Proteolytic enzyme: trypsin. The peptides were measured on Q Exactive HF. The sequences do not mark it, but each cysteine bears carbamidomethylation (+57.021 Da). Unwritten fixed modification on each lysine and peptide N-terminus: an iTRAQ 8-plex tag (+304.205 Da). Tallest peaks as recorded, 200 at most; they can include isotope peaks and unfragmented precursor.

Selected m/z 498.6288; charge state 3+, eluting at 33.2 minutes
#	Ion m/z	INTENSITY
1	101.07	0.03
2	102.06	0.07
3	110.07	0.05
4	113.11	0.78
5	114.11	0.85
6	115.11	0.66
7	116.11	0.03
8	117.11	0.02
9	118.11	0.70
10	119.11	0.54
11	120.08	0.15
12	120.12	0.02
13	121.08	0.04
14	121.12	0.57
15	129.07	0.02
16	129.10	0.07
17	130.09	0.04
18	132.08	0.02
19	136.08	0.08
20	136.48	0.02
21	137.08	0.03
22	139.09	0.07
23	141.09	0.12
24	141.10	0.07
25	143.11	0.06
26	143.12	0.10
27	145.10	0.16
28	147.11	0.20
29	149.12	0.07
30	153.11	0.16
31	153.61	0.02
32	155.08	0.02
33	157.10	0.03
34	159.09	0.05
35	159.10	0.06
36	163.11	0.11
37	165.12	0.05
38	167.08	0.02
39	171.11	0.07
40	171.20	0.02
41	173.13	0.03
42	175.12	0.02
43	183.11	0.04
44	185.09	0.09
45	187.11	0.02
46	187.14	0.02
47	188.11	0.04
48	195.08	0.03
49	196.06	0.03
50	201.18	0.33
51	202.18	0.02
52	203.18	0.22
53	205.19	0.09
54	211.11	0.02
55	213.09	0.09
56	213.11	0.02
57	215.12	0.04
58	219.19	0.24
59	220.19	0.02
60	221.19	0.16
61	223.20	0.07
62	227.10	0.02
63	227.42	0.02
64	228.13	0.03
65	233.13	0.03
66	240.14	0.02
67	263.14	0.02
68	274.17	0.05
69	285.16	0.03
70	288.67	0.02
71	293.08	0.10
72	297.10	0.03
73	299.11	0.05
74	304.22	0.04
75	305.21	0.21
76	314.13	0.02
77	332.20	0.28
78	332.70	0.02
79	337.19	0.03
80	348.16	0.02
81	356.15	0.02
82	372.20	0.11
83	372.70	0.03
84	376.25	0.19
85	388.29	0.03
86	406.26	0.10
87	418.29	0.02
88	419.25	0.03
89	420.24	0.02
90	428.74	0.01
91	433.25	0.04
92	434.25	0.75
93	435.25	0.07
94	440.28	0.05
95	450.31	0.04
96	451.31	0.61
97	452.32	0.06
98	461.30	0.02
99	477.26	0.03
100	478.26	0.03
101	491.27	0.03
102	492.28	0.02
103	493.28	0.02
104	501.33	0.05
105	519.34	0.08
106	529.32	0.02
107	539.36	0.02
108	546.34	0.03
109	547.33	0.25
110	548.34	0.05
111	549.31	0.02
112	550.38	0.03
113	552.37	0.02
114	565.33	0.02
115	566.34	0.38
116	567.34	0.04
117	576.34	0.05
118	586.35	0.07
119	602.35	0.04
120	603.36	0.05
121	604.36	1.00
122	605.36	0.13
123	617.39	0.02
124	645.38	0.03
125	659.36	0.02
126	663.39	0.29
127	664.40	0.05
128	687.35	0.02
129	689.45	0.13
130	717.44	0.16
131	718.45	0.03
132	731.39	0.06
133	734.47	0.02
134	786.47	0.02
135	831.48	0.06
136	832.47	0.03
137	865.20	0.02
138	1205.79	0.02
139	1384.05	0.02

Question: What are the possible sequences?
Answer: ELGLNPDK (confident)

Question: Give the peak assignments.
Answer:
- y1+, 451.31
- y2+, 566.34
- y3+, 663.39
- y3++, 332.20
- b1+, 434.25
- b2+, 547.33
- b3+, 604.36
- b4+, 717.44
- b5+, 831.48
- y2-NH3+, 549.31
- y3-H2O+, 645.38
- b2-H2O+, 529.32
- b3-H2O+, 586.35
- a1+, 406.26
- a2+, 519.34
- a4+, 689.45
- int LG, 171.11
- int PD-CO, 185.09
- int PD, 213.09
- int LN, 228.13
- E immonium, 102.06
- tag ion, 305.21
- reporter, 113.11
- reporter, 114.11
- reporter, 115.11
- reporter, 116.11
- reporter, 117.11
- reporter, 118.11
- reporter, 119.11
- reporter, 120.12
- reporter, 121.12
- y3++ isotope, 332.70
- b1+ isotope, 435.25
- y1+ isotope, 452.32
- b2+ isotope, 548.34
- y2+ isotope, 567.34
- b3+ isotope, 605.36
- y3+ isotope, 664.40
- b4+ isotope, 718.45

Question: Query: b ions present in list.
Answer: b1, b2, b3, b4 and b5.

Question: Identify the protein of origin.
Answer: Acetyl-CoA acetyltransferase 2 (ACAT2, A0A452F099), residues 334 to 341 (other genes whose proteins hold it: 2).

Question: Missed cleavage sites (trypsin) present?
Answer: No.

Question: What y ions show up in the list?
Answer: y1, y2 and y3.